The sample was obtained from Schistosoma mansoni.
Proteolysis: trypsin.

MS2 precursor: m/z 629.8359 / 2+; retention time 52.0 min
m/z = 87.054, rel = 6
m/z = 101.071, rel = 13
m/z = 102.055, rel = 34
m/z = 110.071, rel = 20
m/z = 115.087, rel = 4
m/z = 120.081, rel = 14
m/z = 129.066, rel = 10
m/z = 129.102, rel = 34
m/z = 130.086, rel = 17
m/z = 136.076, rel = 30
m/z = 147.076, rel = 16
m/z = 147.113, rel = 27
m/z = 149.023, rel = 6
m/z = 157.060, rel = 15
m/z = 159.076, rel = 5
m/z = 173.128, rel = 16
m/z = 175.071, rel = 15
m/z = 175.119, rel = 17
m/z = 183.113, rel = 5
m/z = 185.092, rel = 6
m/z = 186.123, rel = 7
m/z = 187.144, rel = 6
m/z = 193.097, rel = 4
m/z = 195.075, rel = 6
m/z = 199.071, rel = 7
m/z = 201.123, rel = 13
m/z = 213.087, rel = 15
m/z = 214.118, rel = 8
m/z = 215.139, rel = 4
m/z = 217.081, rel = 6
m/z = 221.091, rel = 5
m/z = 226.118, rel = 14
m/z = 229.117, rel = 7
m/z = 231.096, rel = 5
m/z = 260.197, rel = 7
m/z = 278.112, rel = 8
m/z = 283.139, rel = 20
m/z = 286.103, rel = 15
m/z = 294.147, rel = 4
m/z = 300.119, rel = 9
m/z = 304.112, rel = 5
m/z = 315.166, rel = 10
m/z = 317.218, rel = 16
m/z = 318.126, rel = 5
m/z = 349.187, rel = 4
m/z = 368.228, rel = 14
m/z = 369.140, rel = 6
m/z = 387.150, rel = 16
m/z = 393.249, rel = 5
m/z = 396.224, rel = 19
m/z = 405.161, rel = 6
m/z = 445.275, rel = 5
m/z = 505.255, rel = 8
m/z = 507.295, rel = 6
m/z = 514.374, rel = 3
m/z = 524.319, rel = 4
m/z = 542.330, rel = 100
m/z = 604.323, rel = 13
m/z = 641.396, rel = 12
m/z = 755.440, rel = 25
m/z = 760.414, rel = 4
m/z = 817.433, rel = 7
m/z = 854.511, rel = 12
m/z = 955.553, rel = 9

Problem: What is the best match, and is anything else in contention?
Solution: SSETVNVPQGIK (prob. 0.99)

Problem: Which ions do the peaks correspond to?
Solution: 87.054 immonium N, 101.071 immonium Q, 102.055 immonium E, 129.102 y1-H2O, 130.086 y1-NH3, 147.076 a2, 147.113 y1, 157.060 b2-H2O, 173.128 internal-TV-CO, 175.071 b2, 183.113 internal-TV-H2O, 186.123 internal-VN-CO, 199.071 internal-SE-H2O, 201.123 internal-TV, 213.087 internal-ET-H2O, 214.118 internal-VN, 217.081 internal-SE, 226.118 internal-PQ, 231.096 internal-ET, 260.197 y2, 283.139 internal-PQG, 286.103 b3-H2O, 304.112 b3, 315.166 internal-TVN, 317.218 y3, 387.150 b4-H2O, 396.224 internal-PQGI, 405.161 b4, 445.275 y4, 542.330 y5, 641.396 y6, 755.440 y7, 854.511 y8, 955.553 y9

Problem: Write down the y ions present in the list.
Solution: y1, y2, y3, y4, y5, y6, y7, y8 and y9.

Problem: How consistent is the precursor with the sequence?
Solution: By calculation the m/z is 629.8355, which means an error of +0.6 ppm.

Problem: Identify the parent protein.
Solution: Large ribosomal subunit protein uL6 (G4VG38), residues 6 to 17.

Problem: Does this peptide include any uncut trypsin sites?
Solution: Missed sites: 0.